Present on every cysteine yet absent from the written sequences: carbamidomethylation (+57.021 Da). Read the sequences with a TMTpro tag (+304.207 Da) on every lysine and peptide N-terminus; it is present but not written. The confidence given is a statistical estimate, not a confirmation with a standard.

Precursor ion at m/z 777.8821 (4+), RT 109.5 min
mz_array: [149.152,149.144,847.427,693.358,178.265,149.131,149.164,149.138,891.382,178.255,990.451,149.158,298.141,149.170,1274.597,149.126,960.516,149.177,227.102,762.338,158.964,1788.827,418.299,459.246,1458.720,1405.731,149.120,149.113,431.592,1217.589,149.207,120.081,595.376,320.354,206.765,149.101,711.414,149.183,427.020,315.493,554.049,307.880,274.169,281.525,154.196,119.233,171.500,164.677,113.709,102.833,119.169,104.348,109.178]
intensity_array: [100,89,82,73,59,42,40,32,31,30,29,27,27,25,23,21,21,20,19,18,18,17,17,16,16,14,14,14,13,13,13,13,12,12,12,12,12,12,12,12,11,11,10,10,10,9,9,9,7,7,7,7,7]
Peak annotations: 847.427 b5, 693.358 b3, 891.382 y7, 990.451 y8, 298.141 internal PEA, 1274.597 y11, 960.516 b6, 762.338 y6, 418.299 b1, 459.246 y3, 1458.720 y13, 120.081 F immonium
First choice: ICDPGLTSFEPEALGNLVEGMDFHR, probability 90%
Calculated monoisotopic mass: 3107.5017 Da
Intensity explained: 30%
Bond coverage: 10 of 24
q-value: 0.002
Species: Mus musculus

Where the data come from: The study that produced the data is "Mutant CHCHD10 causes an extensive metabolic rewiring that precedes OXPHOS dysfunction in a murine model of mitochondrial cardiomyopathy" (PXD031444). Taxonomy: Mus musculus. Experimental condition: material: heart. Proteins were proteolysed with trypsin. Spectra from Orbitrap Fusion Lumos, fragmentation method HCD.